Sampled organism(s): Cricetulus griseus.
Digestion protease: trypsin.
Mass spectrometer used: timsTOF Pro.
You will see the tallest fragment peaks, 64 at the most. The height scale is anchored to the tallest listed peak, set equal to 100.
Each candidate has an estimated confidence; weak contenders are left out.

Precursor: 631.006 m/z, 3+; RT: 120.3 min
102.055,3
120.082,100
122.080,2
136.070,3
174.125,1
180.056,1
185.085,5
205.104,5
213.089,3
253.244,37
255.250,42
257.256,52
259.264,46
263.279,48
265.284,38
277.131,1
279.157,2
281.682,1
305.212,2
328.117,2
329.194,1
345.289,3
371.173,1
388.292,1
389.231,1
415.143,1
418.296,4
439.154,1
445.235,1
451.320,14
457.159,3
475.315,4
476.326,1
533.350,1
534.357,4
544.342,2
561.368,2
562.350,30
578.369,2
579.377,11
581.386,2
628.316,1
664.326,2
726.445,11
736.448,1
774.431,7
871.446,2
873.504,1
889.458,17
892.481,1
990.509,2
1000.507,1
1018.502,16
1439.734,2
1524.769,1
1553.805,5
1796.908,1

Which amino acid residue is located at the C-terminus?
Lysine, written K.

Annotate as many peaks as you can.
mz,ion
451.320,y_1 +K(tmtpro)
579.377,y_2 +Q
726.445,y_3 +F
873.504,y_4 +F
418.296,b_1 +(tmtpro)-L
475.315,b_2 +G
562.350,b_3 +S
774.431,b_5 +PD
889.458,b_6 +D
1018.502,b_7 +E
561.368,y_2-18
281.682,y_2-17^2
544.342,b_3-18
871.446,b_6-18
534.357,a_3
990.509,a_7
415.143,int(SPDD)
457.159,int(PDDE)
102.055,immonium E
120.082,immonium F
305.212,intact tag

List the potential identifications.
1. (tmtpro)-LGSPDDEFFQK(tmtpro) | 99%

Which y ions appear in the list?
y1, y2, y3 and y4.

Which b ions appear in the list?
b1, b2, b3, b5, b6 and b7.

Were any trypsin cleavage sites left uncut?
No, none.

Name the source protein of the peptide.
Syntaxin-4 (Stx4, G3I7C7), residues 34 to 44 (shared; other genes: 1).